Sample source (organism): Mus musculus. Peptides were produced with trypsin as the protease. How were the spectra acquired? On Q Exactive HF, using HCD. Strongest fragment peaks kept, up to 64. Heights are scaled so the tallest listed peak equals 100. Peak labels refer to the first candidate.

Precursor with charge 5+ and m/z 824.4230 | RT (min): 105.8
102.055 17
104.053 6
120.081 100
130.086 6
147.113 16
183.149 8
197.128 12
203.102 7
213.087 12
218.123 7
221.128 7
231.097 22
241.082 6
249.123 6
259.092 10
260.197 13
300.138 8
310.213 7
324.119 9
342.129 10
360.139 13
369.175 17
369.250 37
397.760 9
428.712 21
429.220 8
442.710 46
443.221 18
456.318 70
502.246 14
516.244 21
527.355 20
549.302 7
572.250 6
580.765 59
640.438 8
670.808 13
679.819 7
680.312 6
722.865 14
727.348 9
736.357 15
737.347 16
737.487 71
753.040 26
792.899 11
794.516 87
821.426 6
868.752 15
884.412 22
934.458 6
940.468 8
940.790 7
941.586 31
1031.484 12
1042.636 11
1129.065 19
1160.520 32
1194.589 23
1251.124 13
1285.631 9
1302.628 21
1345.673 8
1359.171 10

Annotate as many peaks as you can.
147.113 -> y1, 260.197 -> y2, 456.318 -> y4, 527.355 -> y5, 640.438 -> y6, 737.487 -> y7, 369.250 -> y7^2, 794.516 -> y8, 397.760 -> y8^2, 941.586 -> y9, 1042.636 -> y10, 737.347 -> b7, 369.175 -> b7^2, 884.412 -> b8, 442.710 -> b8^2, 1031.484 -> b9, 516.244 -> b9^2, 1160.520 -> b10, 580.765 -> b10^2, 679.819 -> b12^2, 736.357 -> b13^2, 792.899 -> b14^2, 1129.065 -> b20^2, 753.040 -> b20^3, 1194.589 -> b21^2, 1251.124 -> b22^2, 1302.628 -> b23^2, 868.752 -> b23^3, 1359.171 -> b24^2, 130.086 -> y1-NH3, 203.102 -> b3-NH3^2, 572.250 -> b10-NH3^2, 670.808 -> b12-H2O^2, 727.348 -> b13-H2O^2, 934.458 -> b17-NH3^2, 197.128 -> PV internal, 213.087 -> TE-H2O internal, 221.128 -> TF-CO internal, 231.097 -> TE internal, 241.082 -> EE-H2O internal, 249.123 -> TF internal, 259.092 -> EE internal, 310.213 -> PVI internal, 342.129 -> TEE-H2O internal, 360.139 -> TEE internal, 102.055 -> imm(E), 104.053 -> imm(M), 120.081 -> imm(F)

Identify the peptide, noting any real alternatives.
1) RHQSGGNFFEPTLLSNVTRDMLCITEETFGPLAPVIK (confidence 99%)

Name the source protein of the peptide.
Succinate-semialdehyde dehydrogenase, mitochondrial (Aldh5a1, Q8BWF0), residues 400 to 436.

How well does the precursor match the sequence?
Theory gives m/z 824.4226; the error is then +0.5 ppm.

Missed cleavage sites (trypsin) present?
The sequence shows 2: after R1 and R19.

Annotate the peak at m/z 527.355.
m/z 527.355 represents y5, namely the last 5 residues (APVIK), charge 1+.